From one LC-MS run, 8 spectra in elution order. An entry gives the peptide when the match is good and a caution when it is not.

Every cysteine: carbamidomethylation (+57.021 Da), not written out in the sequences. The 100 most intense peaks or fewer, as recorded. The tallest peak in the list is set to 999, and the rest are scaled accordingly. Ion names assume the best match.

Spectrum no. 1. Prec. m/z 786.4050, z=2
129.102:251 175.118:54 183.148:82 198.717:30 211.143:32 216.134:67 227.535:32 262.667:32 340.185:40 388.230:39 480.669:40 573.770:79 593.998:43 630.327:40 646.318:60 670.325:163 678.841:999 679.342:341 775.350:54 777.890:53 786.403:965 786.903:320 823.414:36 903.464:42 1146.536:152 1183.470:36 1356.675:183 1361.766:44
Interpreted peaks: 175.12 y(1)+ | 388.23 y(3)+ | 646.32 y(5)+ | 775.35 y(6)+ | 903.46 y(7)+ | 1146.54 y(9)+ | 573.77 y(9)++ | 630.33 y(10)++ | 1356.68 y(11)+ | 678.84 y(11)++ | 216.13 b(2)+ | 670.33 y(11)-NH3++ | 777.89 parent-NH3++ | 786.40 parent++ | 183.15 internal PI-CO | 211.14 internal PI | 340.19 internal PIE | 679.34 y(11)++ M+1 | 786.90 parent++ M+1
Best match: SKPIENKEEEVNR (0.99)
Modified residues: none
Formula: C65H110N20O25
Theoretical neutral mass: 1570.7951 Da
Precursor mass error: +0.2 ppm
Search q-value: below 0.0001
Observed mass: 1570.795 Da
Stretches of unproven order: S1-K2, E5-N6, V11-N12

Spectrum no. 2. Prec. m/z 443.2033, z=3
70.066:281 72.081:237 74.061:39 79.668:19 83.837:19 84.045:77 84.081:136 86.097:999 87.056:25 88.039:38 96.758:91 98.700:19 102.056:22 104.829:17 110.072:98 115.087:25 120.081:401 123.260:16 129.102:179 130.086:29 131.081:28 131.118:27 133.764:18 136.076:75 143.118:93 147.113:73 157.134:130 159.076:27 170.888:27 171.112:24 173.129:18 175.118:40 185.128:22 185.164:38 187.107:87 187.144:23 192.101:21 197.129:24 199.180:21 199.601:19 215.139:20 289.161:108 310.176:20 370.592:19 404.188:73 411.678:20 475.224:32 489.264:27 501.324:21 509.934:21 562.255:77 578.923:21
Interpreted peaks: 175.12 y(1)+ | 289.16 y(2)+ | 404.19 y(3)+ | 475.22 y(4)+ | 562.26 y(5)+ | 88.04 a(1)+ | 187.11 a(2)+ | 72.08 immonium V | 87.06 immonium N | 120.08 immonium F
Best match: DVM[Oxidation]SVAFSADNR (0.90)
Modified residues: oxidation on M3
Formula: C54H86N16O21S
Theoretical neutral mass: 1326.5874 Da
Precursor mass error: +0.5 ppm
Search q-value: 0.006
Observed mass: 1326.588 Da
Stretches of unproven order: D1-F7

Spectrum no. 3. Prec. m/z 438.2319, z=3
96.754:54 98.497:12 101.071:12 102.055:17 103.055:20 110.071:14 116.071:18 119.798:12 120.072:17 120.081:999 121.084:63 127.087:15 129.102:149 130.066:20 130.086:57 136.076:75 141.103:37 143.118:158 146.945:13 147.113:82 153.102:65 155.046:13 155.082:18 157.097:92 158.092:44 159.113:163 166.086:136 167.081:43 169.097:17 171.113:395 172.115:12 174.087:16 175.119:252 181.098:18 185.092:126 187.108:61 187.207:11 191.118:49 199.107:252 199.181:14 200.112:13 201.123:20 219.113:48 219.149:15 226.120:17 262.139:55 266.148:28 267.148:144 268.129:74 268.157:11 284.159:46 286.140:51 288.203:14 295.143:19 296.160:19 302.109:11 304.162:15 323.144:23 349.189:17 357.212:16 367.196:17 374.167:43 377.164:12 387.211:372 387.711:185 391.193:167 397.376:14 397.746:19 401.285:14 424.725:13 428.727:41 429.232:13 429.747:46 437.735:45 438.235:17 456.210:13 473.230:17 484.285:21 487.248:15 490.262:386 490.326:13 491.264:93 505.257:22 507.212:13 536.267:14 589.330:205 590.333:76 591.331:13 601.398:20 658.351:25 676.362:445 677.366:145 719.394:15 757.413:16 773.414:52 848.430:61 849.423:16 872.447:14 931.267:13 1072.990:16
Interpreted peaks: 147.11 y(1)+ | 262.14 y(2)+ | 377.16 y(3)+ | 505.26 y(4)+ | 719.39 y(6)+ | 848.43 y(7)+ | 424.73 y(7)++ | 295.14 b(2)+ | 129.10 y(1)-H2O+ | 130.09 y(1)-NH3+ | 487.25 y(4)-H2O+ | 267.15 a(2)+ | 357.21 internal IKD | 102.06 immonium E | 120.08 immonium F | 121.08 immonium F M+1
Best match: FFAVETIKDDK (0.99)
Modified residues: none
Formula: C61H93N13O19
Theoretical neutral mass: 1311.6711 Da
Precursor mass error: +2.1 ppm
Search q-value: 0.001
Observed mass: 1311.674 Da
Stretches of unproven order: A3-V4, T6-I7

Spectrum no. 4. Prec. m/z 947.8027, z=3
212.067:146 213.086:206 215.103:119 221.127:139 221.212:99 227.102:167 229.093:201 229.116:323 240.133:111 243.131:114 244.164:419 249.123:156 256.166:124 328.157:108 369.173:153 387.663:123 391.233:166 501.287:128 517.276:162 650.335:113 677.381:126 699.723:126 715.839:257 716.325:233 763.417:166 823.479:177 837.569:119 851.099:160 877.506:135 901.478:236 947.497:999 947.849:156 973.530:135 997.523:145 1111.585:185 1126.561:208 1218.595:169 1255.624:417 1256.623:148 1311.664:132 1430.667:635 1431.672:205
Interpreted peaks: 244.16 y(2)+ | 391.23 y(3)+ | 823.48 y(7)+ | 997.52 y(9)+ | 1126.56 y(10)+ | 1255.62 y(11)+ | 229.12 b(2)+ | 1256.62 y(11)+ M+1
Best match: IDTFDEKDNPQGLLEESSFATLFPK (0.90)
Modified residues: none
Formula: C128H193N29O44
Theoretical neutral mass: 2840.3756 Da
Precursor mass error: +3.7 ppm
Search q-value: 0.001
Observed mass: 2840.386 Da
Stretches of unproven order: I1-D2, T3-L14, F19-L22, P24-K25

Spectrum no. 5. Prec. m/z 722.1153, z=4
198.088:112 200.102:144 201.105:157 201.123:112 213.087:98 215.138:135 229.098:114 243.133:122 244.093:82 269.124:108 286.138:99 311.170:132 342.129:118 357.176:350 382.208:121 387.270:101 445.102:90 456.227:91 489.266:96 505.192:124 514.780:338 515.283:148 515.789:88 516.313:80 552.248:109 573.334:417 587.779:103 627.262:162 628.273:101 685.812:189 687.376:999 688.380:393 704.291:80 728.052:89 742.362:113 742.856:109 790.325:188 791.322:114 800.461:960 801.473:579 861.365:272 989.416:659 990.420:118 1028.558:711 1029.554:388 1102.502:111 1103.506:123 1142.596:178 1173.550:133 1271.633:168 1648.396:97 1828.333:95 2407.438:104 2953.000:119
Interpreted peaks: 387.27 y(3)+ | 516.31 y(4)+ | 573.33 y(5)+ | 687.38 y(6)+ | 800.46 y(7)+ | 1028.56 y(9)+ | 514.78 y(9)++ | 1142.60 y(10)+ | 1271.63 y(11)+ | 286.14 b(3)+ | 627.26 b(6)+ | 790.33 b(7)+ | 861.37 b(8)+ | 989.42 b(9)+ | 1102.50 b(10)+ | 1173.55 b(11)+ | 200.10 internal AQ | 201.12 internal SI | 213.09 internal DP | 215.14 internal IE-CO | 243.13 internal IE | 244.09 internal EN | 342.13 internal PDE | 357.18 internal IEN | 456.23 internal NPML | 505.19 internal PDEY | 704.29 internal PDEYAQ | 515.28 y(9)++ M+1 | 515.79 y(9)++ M+2 | 688.38 y(6)+ M+1 | 791.32 b(7)+ M+1 | 990.42 b(9)+ M+1 | 1029.55 y(9)+ M+1 | 1103.51 b(10)+ M+1
Best match: LGDPDEYAQLAQSIIENPMLNGEVIR (0.99)
Modified residues: none
Formula: C125H201N33O43S
Theoretical neutral mass: 2884.4277 Da
Precursor mass error: +1.5 ppm
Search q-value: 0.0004
Observed mass: 2884.432 Da
Stretches of unproven order: L1-D3, P4-E6, Q12-I15, P18-M19, V24-R26

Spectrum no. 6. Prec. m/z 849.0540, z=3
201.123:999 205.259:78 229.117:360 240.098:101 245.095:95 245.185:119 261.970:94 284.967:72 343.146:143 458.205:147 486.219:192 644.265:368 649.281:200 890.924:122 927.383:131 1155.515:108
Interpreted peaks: 245.19 y(2)+ | 229.12 b(2)+ | 486.22 b(4)+ | 649.28 b(5)+ | 201.12 a(2)+ | 245.10 internal M[Oxidation]P
Best match: DIEQYYNTQIEEM[Oxidation]PMNVADLI (0.55); or DIEQYYNTQIEEMPM[Oxidation]NVADLI (0.35)
Observed mass: 2544.140 Da

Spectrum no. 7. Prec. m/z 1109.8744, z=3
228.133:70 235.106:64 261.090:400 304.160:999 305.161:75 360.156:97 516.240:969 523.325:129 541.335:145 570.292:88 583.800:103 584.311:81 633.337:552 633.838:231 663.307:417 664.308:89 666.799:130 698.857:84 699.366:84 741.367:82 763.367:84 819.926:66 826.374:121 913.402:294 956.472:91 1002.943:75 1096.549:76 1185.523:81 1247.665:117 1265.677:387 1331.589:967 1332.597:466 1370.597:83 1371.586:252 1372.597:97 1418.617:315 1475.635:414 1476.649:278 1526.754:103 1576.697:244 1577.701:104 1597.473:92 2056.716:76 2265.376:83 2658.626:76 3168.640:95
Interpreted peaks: 304.16 y(2)+ | 516.24 y(4)+ | 663.31 y(5)+ | 826.37 y(6)+ | 913.40 y(7)+ | 1331.59 y(11)+ | 1418.62 y(12)+ | 1475.64 y(13)+ | 1576.70 y(14)+ | 228.13 b(3)+ | 541.34 b(6)+ | 956.47 b(10)+ | 1265.68 b(13)+ | 523.33 b(6)-H2O+ | 1247.67 b(13)-H2O+ | 235.11 internal SF | 261.09 internal ME | 360.16 internal VME | 570.29 internal PLVME | 305.16 y(2)+ M+1 | 664.31 y(5)+ M+1 | 1332.60 y(11)+ M+1 | 1476.65 y(13)+ M+1 | 1577.70 y(14)+ M+1
Best match: GIGLTVDADNPLVMEILTGSPSSFSYFPDER (0.90)
Modified residues: none
Formula: C148H227N35O50S
Theoretical neutral mass: 3326.6017 Da
Precursor mass error: -0.1 ppm
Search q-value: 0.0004
Observed mass: 3326.601 Da
Stretches of unproven order: G1-G3, L4-V6, D7-N10, P11-V13, M14-L17, P21-F24, P28-D29, E30-R31

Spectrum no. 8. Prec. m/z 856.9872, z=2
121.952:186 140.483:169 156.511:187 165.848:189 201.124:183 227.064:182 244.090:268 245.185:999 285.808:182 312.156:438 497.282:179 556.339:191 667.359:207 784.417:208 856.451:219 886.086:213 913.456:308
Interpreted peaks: 245.19 y(2)+ | 244.09 b(2)+ | 784.42 b(8)+ | 913.46 b(9)+ | 556.34 y(5)-H2O+ | 227.06 b(2)-NH3+ | 201.12 internal SL
Best match: DQGGSLLLEIIESILL (0.90)
Modified residues: none
Formula: C77H133N17O26
Theoretical neutral mass: 1711.9608 Da
Precursor mass error: -0.5 ppm
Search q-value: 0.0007
Observed mass: 1711.960 Da
Stretches of unproven order: D1-Q2, G3-L8, I10-I14

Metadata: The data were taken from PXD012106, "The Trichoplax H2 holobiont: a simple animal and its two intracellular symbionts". The sample analysed here came from Trichoplax sp. H2. Metaproteomics of whole Trichoplax H2 animals hosting two intracellular bacterial symbionts. Pooled samples of 10 or 30 individuals were analysed to characterise symbiont physiology. No experimental contrast between conditions is designed. Proteins were cut into peptides with trypsin. Instrument and fragmentation method: Q Exactive, HCD.